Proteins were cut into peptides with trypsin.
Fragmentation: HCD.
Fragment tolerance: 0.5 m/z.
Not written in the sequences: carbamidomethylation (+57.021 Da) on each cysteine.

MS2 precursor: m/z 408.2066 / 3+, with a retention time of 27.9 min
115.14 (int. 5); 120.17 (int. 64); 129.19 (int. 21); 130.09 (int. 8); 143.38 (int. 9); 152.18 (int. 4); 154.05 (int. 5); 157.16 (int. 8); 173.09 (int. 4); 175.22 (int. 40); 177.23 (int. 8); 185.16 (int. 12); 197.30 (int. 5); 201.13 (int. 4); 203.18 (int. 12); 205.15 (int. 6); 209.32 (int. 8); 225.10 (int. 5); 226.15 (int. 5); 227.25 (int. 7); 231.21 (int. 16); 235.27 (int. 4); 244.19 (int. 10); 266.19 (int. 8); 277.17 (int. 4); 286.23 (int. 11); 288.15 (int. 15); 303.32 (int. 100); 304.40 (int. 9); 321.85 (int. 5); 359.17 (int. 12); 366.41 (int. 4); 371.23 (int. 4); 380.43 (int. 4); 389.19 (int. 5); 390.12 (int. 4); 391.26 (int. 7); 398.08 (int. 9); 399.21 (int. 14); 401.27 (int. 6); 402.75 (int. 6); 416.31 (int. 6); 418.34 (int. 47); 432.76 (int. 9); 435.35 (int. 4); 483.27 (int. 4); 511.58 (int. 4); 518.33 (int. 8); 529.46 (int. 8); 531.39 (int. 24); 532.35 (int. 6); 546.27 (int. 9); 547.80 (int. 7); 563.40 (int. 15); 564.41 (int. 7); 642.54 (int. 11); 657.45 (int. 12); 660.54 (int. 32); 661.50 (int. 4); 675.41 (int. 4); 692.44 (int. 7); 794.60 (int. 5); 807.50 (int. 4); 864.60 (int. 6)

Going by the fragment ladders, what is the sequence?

The neutral mass of the precursor (m/z 408.2066, 3+) is 1221.598 Da.

y ladder, read from the C-terminal end, beginning with water plus a proton (19.018):
y1 175.22: +156.20 = R
y2 303.32: +128.10 = K/Q
y3 418.34: +115.02 = D
y4 531.39: +113.05 = L/I
y5 660.54: +129.15 = E
y6 807.50: +146.96 = F
y7 864.60: +57.10 = G
Delta (MH+ - last y): 358.01 = a gap, not read here

b series, read from the N-terminus, starting from a proton (1.007):
b2 244.19: +243.18 = a gap, perhaps D + K/Q, or E + N, or G + W, or R + S
b3 359.17: +114.98 = D
b4 416.31: +57.14 = G
b5 563.40: +147.09 = F
b6 692.44: +129.04 = E

Together the steps give (243.18 Da)DGFELD(K/Q)R, with each open stretch written as its mass. Each L may be isoleucine.

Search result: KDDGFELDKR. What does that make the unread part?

243.18 = KD (calculated 243.122)
Whole peptide: calculated 1221.599 Da, measured 1221.598.

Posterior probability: 0.99
Peak annotations: [(120.17, "immonium F"), (152.18, "y2++"), (157.16, "y1-H2O"), (175.22, "y1"), (227.25, "b2-NH3"), (244.19, "b2"), (266.19, "y4++"), (286.23, "y2-NH3"), (303.32, "y2"), (359.17, "b3"), (399.21, "b4-NH3"), (401.27, "y3-NH3"), (416.31, "b4"), (418.34, "y3"), (432.76, "y7++"), (531.39, "y4"), (532.35, "y4 isotope"), (546.27, "b5-NH3"), (547.80, "y9++"), (563.40, "b5"), (564.41, "b5 isotope"), (660.54, "y5"), (661.50, "y5 isotope"), (692.44, "b6"), (807.50, "y6"), (864.60, "y7")]